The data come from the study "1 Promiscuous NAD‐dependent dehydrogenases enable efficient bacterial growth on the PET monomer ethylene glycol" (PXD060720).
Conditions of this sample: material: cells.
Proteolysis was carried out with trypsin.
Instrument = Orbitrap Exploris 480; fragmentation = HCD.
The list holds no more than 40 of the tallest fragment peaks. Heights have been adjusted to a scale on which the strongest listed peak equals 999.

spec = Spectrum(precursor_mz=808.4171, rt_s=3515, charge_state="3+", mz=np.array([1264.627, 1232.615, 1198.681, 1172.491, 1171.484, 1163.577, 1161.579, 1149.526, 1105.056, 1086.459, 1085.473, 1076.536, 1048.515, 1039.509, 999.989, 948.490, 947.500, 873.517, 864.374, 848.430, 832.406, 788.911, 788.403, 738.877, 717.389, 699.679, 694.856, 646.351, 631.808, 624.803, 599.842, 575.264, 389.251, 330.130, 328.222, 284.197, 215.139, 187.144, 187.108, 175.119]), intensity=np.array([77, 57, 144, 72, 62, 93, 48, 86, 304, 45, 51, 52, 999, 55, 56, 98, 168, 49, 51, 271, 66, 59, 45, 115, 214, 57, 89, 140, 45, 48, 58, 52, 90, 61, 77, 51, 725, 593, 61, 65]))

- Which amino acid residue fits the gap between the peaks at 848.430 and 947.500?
  Subtraction gives 99.070, which matches the residue mass of valine (V) (99.068).

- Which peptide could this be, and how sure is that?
  TIIPSRPGHAETSEVMAAADTLR [99%]

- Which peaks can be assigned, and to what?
  y1 = 175.119, a2 = 187.144, b2 = 215.139, b3 = 328.222, y3 = 389.251, y6 = 646.351, y7 = 717.389, b14^2 = 738.877, b15^2 = 788.403, b15^2 M+1 = 788.911, y8 = 848.430, y9 = 947.500, y19^2 = 999.989, y20-18^2 = 1039.509, y20^2 = 1048.515, y10 = 1076.536, y21^2 = 1105.056, y11 = 1163.577, y12 = 1264.627

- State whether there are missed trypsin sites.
  There are none.

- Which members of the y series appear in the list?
  y1, y3, y6, y7, y8, y9, y10, y11, y12, y19, y20 and y21.

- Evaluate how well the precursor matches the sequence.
  The calculated m/z is 808.4164, so the error is +0.8 ppm.

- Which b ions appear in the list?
  b2, b3, b14 and b15.